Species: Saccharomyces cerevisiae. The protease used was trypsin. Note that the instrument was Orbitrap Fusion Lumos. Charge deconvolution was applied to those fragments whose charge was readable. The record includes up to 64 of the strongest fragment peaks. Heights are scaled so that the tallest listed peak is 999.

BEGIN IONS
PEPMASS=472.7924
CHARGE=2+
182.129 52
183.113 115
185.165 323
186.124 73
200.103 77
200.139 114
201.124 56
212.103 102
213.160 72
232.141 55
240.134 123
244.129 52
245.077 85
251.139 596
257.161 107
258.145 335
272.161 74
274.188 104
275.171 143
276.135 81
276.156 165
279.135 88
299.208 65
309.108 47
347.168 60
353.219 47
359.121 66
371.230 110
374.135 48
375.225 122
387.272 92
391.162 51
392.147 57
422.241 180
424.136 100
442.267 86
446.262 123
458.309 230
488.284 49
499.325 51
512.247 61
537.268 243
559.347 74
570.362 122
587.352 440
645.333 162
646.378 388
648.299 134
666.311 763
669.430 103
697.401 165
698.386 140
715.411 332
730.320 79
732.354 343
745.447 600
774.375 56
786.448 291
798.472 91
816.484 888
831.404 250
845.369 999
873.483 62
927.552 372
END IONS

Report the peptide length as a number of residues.
Residues: 9.

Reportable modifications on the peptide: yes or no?
No, none.

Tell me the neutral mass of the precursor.
Applying (m/z − 1.00728) × 2 yields 943.570 Da.

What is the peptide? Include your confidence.
KAVSLAVEK [0.99]

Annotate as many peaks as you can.
816.484 y8
745.447 y7
646.378 y6
258.145 y2-H2O
276.156 y2
446.262 y4
570.362 b6
375.225 y3
183.113 b2-NH3
200.139 b2
371.230 int(AVSL)
669.430 b7
798.472 b8
559.347 y5
272.161 int(SLA)
299.208 b3
182.129 b2-H2O
499.325 b5

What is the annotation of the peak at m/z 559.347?
The ion y5 accounts for m/z 559.347: the last 5 residues (LAVEK), charge 1+.

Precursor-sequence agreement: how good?
The expected m/z is 472.7924, making the error 0.0 ppm.

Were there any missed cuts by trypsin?
Missed after K1; count 1.

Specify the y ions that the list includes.
y2, y3, y4, y5, y6, y7 and y8.